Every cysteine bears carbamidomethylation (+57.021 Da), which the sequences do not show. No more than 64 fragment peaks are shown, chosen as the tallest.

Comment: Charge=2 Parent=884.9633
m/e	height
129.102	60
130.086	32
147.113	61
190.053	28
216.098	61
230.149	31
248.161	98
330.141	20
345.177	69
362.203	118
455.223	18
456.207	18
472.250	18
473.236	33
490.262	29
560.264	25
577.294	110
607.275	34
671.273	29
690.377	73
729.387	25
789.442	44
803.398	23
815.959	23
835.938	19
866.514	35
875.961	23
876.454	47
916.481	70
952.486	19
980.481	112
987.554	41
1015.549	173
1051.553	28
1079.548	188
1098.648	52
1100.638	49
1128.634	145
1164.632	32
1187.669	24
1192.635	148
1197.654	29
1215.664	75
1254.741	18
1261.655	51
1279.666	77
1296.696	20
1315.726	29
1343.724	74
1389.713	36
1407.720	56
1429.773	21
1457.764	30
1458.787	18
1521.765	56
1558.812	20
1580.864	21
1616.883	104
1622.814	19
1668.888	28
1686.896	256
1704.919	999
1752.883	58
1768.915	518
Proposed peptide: [Acetyl]-M[Oxidation]MGHRPVLVLSQNTK
Match probability: 50%
Lower-ranked matches: [Acetyl]-MM[Oxidation]GHRPVLVLSQNTK, probability 50%
Explained peaks, taking the likeliest candidate: 129.102: y1-18; 130.086: y1-17; 147.113: y1; 190.053: b1; 230.149: y2-18; 248.161: y2; 330.141: internal SQN; 345.177: y3-17; 362.203: y3; 472.250: y4-18; 473.236: y4-17; 490.262: y4; 560.264: y5-17; 577.294: y5; 607.275: b5-64; 671.273: b5; 690.377: y6; 789.442: y7; 803.398: b14-17^2; 875.961: prec-18^2; 876.454: prec-17^2; 916.481: b8-64; 952.486: a8; 980.481: b8; 1015.549: b9-64; 1051.553: a9; 1079.548: b9; 1098.648: y10; 1128.634: b10-64; 1164.632: a10; 1192.635: b10; 1215.664: b11-64; 1254.741: y11; 1261.655: b11-18; 1279.666: b11; 1343.724: b12-64; 1389.713: b12-18; 1407.720: b12; 1457.764: b13-64; 1521.765: b13; 1558.812: b14-64; 1622.814: b14; 1768.915: prec

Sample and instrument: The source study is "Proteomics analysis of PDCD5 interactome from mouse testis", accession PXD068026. The specimen is from Mus musculus. Conditions of this sample: material: testis; genotype: wild type; extract: PDCD5 immunoprecipitate. Digestion: trypsin. The data come from Q Exactive Plus. Peaks come from MaxQuant's processed lists, in which most multiply charged fragments are given as 1+.